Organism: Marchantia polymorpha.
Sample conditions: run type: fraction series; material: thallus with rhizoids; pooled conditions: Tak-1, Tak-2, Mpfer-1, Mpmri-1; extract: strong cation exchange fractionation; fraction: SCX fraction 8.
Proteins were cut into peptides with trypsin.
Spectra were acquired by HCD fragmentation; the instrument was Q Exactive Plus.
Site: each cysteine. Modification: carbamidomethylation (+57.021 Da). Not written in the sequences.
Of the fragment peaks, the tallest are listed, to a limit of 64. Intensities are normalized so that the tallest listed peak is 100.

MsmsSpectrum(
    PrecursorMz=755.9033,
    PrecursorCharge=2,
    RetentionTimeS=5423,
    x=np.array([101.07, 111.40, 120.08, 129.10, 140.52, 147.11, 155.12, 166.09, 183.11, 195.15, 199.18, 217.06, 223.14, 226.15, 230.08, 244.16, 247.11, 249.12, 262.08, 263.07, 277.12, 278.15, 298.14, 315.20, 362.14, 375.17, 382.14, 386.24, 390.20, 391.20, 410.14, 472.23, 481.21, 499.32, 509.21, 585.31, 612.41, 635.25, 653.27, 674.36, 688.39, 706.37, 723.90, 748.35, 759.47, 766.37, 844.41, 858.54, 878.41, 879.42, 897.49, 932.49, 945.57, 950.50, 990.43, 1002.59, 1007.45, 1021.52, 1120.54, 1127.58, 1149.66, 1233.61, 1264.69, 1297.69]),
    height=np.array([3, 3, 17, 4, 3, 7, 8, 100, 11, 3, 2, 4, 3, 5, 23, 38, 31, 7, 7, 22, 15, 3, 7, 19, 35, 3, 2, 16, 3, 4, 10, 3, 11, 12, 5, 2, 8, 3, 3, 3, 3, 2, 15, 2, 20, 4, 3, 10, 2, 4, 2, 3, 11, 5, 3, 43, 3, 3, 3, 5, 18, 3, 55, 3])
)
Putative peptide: VM(ox)DFGSVFLLAAPK (high, 99%)
PTMs: oxidation on M2; Theoretical neutral mass: 1509.7901 Da; Precursor error: +1.3 ppm; Explained intensity: 64%; Cleavages seen: 13 of 13; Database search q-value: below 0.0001; Protein: Ribonuclease (AXG93_1027s1120, A0A176W327); Order not shown by the fragments: none
Interpreted peaks: y1 at 147.11, y2 at 244.16, y3 at 315.20, y4 at 386.24, y5 at 499.32, y6 at 612.41, y7 at 759.47, y8 at 858.54, y9 at 945.57, y10 at 1002.59, y11 at 1149.66, y12 at 1264.69, y13++ at 706.37, b2 at 247.11, b3 at 362.14, b4 at 509.21, y1-H2O at 129.10, y2-H2O at 226.15, y13-CH4SO++ at 674.36, b2-CH4SO at 183.11, b3-CH4SO at 298.14, b6-H2O at 635.25, a4 at 481.21, p-CH4SO++ at 723.90, int(M(ox)D) at 263.07, int(M(ox)DF) at 410.14, Imm-F at 120.08
Probable co-eluting peptide: M(ox)NLGFFDQGLTEAQLLGHMK/3 at m/z 756.04, with b2 at 262.08, y2 at 278.15, b3 at 375.17, y4 at 472.23, y5 at 585.31, y8 at 897.49, y10 at 1127.58, y12 at 1297.69